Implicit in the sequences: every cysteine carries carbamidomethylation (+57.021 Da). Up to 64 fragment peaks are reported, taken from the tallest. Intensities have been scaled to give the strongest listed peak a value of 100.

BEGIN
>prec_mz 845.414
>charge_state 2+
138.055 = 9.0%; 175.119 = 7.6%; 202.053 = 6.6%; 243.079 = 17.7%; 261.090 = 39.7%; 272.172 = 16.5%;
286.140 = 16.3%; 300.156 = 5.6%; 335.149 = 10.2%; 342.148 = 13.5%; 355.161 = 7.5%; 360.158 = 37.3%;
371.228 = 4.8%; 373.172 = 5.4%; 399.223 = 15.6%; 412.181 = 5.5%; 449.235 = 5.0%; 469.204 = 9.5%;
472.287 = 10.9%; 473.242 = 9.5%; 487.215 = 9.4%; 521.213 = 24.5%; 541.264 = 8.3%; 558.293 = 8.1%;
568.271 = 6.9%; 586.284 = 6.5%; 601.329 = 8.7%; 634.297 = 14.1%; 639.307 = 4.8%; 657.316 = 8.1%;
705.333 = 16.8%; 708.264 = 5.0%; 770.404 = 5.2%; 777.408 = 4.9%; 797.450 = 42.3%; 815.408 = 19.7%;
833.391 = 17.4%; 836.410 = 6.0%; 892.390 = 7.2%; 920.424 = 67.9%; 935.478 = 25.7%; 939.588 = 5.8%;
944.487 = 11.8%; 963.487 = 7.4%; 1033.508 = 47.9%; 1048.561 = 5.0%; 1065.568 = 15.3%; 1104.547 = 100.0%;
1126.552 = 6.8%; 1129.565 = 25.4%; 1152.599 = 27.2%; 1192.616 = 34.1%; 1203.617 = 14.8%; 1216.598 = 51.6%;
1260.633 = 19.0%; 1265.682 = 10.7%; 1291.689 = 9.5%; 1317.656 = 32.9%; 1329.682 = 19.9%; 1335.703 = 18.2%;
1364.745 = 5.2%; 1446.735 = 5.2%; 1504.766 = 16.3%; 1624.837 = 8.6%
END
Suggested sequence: VGSEGGVALSQALGECR (confident, 98%)
Chemical formula: C68H116N22O26S | Calculated mass: 1688.8152 Da | Bonds covered: 12 of 16 | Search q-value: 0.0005
Peak annotations: y1 = 175.119; int LGE = 300.156; y2 = 335.149; b4-H2O = 355.161; int VALS = 371.228; b4 = 373.172; b5-H2O = 412.181; b6-H2O = 469.204; b6 = 487.215; y4 = 521.213; b7-H2O = 568.271; b7 = 586.284; y5 = 634.297; b8-H2O = 639.307; b8 = 657.316; y6 = 705.333; b9 = 770.404; y7 = 833.391; prec-H2O 2+ = 836.410; y8 = 920.424; y9 = 1033.508; y10 = 1104.547; y11 = 1203.617; y12 = 1260.633; y13 = 1317.656

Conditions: The sample was prepared from Nicotiana benthamiana. Experimental condition: material: leaf nuclear fractions and isolated Cajal bodies; extract: fluorescence-activated sorted nuclei and particles, crosslink reversed; method: label-free, Orbitrap Exploris 480, top20 HCD; pooled peak list. Enzyme: trypsin. These are deconvoluted peaks, so an ion of higher charge, the precursor included, can appear at its 1+ m/z.